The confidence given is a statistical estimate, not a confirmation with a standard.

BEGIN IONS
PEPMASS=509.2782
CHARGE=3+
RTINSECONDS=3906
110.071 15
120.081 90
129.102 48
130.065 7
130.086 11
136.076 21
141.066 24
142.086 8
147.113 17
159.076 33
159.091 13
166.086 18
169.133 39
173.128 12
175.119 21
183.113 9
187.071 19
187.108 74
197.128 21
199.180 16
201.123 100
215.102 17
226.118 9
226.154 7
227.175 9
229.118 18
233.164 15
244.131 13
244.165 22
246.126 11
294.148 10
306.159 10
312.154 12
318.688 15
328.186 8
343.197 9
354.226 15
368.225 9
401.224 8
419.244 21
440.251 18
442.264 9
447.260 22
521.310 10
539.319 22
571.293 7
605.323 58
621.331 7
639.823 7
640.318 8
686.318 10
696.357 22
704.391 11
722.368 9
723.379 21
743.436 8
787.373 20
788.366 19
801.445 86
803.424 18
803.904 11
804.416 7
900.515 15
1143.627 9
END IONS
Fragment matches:
- 175.12: y1 +R
- 306.16: y2 +M
- 419.24: y3 +I
- 605.32: y4 +W
- 704.39: y5 +V
- 801.45: y6 +P
- 401.22: y6²⁺
- 900.52: y7 +V
- 1143.63: y9 +DK
- 447.26: y11³⁺ +PV
- 187.07: b2 +GE
- 159.08: a2
- 312.15: int(PVD)
- 343.20: int(VDK)
- 440.25: int(PVDK)
- 442.26: int(VDKV)
- 539.32: int(PVDKV)
- 159.09: imm(W)
Proposed sequence: GEPVDKVPVWIMR (0.99)
Modifications: none
Calculated mass: 1524.8123 Da
Precursor mass error: +0.3 ppm
Bonds covered: 9 of 12
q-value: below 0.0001
Precursor neutral mass: 1524.813 Da

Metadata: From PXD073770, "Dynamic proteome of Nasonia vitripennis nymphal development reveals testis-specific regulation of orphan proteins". Biological source: Nasonia vitripennis. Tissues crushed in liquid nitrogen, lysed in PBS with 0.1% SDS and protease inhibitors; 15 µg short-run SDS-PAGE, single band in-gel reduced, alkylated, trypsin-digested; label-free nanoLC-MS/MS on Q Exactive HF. Cleaved with trypsin. Mass spectrometer used: Q Exactive HF.